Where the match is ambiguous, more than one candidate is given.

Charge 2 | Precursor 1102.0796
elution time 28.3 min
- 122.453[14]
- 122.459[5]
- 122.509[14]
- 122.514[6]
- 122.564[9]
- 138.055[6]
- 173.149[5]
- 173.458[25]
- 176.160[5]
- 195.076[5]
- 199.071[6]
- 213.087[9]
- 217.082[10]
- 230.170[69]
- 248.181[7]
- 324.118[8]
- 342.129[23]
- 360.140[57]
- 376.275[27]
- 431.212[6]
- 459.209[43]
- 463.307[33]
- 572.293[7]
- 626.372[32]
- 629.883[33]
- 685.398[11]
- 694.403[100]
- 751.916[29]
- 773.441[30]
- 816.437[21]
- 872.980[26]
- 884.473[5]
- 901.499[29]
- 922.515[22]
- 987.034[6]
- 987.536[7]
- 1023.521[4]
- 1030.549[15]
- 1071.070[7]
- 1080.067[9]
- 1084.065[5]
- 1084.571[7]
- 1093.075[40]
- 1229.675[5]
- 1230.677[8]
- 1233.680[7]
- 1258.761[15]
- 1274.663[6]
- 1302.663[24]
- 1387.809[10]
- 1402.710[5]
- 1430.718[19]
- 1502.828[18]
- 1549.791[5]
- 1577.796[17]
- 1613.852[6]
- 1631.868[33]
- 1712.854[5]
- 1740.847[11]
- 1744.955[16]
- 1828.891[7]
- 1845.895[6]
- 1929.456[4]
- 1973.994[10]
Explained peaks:
y1	376.275
y2	463.307
y3	626.372
y4	773.441
y5	901.499
y6	1258.761
y7	1387.809
y7(2+)	694.403
y8	1502.828
y8(2+)	751.916
y9	1631.868
y9(2+)	816.437
y10	1744.955
y10(2+)	872.980
y11(2+)	922.515
y12(2+)	987.034
y13(2+)	1030.549
b3	360.140
b4	459.209
b5	572.293
b9	1302.663
b10	1430.718
b11	1577.796
b12	1740.847
y5-17	884.473
y7-18(2+)	685.398
y9-18	1613.852
b2-18	213.087
b3-18	342.129
a4	431.212
a9	1274.663
a11	1549.791
a12	1712.854
parent-18(2+)	1093.075
SE-18 internal	199.071
SE internal	217.082
cleaved tag	230.170
y12(2+) isotope	987.536
Matches:
1. (+42.01)-TSEVIEDEK(+229.16)QFYSK(+229.16) (prob. 99%)
Mods: acetylation on the N-terminus, a TMT 6/10/11-plex tag on K9 and a TMT 6/10/11-plex tag on K14; Molecular formula: C93[13C]8H157N19[15N]2O33; Theoretical neutral mass: 2202.1462 Da; Mass error: -0.7 ppm; Explained intensity: 79%; Cleavages seen: 13 of 13; From protein: N-terminal Xaa-Pro-Lys N-methyltransferase 1 (NTMT1, Q9BV86); Organism: Homo sapiens

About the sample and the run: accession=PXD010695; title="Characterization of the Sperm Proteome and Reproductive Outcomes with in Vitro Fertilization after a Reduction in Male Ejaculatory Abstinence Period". The sample is from Homo sapiens. Sample conditions: material: sperm from semen; clinical group: normal. Proteolytic enzyme: trypsin. MS/MS on Orbitrap Fusion, fragmentation by HCD.